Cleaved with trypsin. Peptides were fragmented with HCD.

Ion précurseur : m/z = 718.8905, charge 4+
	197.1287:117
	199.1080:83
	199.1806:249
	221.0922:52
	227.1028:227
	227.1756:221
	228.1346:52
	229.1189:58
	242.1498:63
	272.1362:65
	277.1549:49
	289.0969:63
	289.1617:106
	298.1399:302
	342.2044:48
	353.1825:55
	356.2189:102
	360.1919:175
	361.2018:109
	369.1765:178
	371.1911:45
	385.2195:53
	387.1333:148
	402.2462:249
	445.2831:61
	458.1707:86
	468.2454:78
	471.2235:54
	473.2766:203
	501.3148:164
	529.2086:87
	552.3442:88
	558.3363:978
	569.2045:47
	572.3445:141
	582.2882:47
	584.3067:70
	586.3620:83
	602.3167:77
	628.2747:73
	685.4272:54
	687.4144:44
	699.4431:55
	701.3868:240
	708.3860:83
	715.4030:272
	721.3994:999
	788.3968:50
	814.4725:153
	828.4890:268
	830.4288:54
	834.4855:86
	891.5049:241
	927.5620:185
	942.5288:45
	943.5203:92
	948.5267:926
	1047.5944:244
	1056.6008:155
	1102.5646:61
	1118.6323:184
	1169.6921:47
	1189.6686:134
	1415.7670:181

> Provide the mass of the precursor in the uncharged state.
2871.533 Da, from (m/z − 1.00728) × 4.

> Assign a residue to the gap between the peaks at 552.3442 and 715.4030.
Spacing 163.0588 -> tyrosine (Y), residue mass 163.0633.

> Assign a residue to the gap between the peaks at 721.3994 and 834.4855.
Difference 113.0861, in line with leucine or isoleucine (L/I) (residue mass 113.0841).

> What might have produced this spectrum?
LLEPVYLVEIQC[Carbamidomethyl]PEAAVGGIYGVLNR
Confidence in the match: 99%

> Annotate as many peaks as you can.
  197.1287 internal-PV
  199.1080 internal-EP-CO
  199.1806 a2
  221.0922 internal-YG
  227.1028 internal-EP
  227.1756 b2
  228.1346 internal-LN
  229.1189 internal-VE
  242.1498 internal-IQ
  272.1362 y2-NH3
  277.1549 internal-YL
  289.0969 internal-QC[Carbamidomethyl]
  289.1617 y2
  298.1399 internal-PEA
  342.2044 internal-LVE
  353.1825 internal-EIQ-H2O
  356.2189 b3
  360.1919 internal-PVY
  361.2018 y6²⁺
  369.1765 internal-PEAA
  371.1911 internal-EIQ
  385.2195 y3-NH3
  387.1333 internal-C[Carbamidomethyl]PE
  402.2462 y3
  458.1707 internal-C[Carbamidomethyl]PEA
  468.2454 internal-PEAAV
  473.2766 internal-PVYL
  501.3148 y4
  552.3442 b5
  558.3363 y5
  572.3445 internal-PVYLV
  701.3868 internal-PVYLVE
  708.3860 y14²⁺
  715.4030 b6
  721.3994 y6
  788.3968 y15²⁺
  828.4890 b7
  834.4855 y7
  891.5049 y8
  927.5620 b8
  948.5267 y9
  1047.5944 y10
  1056.6008 b9
  1118.6323 y11
  1169.6921 b10
  1189.6686 y12
  1415.7670 y14